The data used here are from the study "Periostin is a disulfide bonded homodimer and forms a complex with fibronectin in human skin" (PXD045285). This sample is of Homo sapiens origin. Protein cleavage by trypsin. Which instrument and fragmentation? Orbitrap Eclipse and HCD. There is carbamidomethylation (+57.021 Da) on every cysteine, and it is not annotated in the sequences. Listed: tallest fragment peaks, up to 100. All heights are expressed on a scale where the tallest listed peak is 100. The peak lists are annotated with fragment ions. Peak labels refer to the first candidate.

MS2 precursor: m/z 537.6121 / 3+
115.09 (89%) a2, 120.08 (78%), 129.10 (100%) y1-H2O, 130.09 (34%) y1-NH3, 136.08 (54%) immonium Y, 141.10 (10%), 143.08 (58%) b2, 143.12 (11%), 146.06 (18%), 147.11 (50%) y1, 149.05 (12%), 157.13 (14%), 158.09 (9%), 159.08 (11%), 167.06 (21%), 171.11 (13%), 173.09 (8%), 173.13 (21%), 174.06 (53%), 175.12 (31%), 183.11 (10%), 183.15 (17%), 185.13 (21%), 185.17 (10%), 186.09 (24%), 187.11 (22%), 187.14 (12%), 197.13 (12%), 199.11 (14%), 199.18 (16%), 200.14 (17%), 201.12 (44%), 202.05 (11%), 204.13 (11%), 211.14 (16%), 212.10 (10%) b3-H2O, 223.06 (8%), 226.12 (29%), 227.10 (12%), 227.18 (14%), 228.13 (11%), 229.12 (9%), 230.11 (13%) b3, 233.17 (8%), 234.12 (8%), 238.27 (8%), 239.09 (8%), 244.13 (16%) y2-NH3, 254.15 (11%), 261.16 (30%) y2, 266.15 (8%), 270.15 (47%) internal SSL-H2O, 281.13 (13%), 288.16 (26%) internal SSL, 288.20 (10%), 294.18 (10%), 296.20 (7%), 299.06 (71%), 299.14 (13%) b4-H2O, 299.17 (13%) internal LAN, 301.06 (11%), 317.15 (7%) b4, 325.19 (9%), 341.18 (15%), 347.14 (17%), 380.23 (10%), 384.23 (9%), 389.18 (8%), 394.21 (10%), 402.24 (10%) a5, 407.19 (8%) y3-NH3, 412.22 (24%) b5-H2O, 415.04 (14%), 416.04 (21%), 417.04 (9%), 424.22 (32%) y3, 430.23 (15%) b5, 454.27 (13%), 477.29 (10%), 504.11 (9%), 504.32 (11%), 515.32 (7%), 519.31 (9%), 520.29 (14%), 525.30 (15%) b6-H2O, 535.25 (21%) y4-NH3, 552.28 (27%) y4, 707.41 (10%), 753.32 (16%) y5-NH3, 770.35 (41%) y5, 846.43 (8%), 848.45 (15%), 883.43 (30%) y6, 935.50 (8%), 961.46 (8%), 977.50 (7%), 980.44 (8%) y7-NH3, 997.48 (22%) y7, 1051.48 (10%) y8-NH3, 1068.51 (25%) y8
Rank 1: AASSLLANLW[+31.9898]QYNK
Assignment confidence: probable
Formula: C72H111N19O23
Theoretical neutral mass: 1609.8100 Da
Precursor error: +2.8 ppm
Explained intensity: 45%
Backbone bonds with an ion: 12 of 13
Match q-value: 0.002
Protein: Plakophilin-3 (PKP3, Q9Y446)
Position in protein: 766-779
Taxon: Homo sapiens
Neutral mass: 1609.814 Da